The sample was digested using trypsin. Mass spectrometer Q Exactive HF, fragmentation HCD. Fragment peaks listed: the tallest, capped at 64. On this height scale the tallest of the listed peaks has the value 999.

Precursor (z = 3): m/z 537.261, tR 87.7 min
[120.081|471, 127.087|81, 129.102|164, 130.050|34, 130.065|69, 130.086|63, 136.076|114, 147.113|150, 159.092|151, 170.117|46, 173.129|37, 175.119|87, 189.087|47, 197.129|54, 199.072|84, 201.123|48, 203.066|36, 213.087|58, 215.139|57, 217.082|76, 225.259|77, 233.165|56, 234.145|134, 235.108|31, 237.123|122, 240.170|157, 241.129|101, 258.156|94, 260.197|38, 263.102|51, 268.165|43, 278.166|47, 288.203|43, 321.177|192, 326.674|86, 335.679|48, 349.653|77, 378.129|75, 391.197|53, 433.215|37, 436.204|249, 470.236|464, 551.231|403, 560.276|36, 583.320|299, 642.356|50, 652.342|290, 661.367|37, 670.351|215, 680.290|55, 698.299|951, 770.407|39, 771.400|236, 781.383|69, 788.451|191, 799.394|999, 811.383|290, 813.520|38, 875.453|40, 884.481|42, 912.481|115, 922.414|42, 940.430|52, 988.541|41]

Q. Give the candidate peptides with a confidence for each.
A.
  TRPDLSEIFDDSSK | firm, 99%

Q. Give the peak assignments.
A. b7 = 799.394; y6 = 698.299; Imm-F = 120.081; b4 = 470.236; y5 = 551.231; b5 = 583.320; b6-18 = 652.342; y7 = 811.383; y4 = 436.204; a7 = 771.400; b6 = 670.351; y3 = 321.177; y1-18 = 129.102; y1 = 147.113; y2 = 234.145; b8 = 912.481; b2-17 = 241.129; b2 = 258.156; b6-18^2+ = 326.674; int. SE-18 = 199.072; y6^2+ = 349.653; int. SE = 217.082; int. FDD = 378.129; b7-18 = 781.383; y1-17 = 130.086; int. PD = 213.087; y6-18 = 680.290; b7-18^2+ = 391.197; y8 = 940.430; int. FD = 263.102; a6 = 642.356; int. LS = 201.123; b6^2+ = 335.679; int. SE-28 = 189.087; a8 = 884.481; y8-18 = 922.414; int. LS-28 = 173.129; int. DS = 203.066; int. FD-28 = 235.108

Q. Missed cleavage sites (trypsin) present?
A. No site was missed.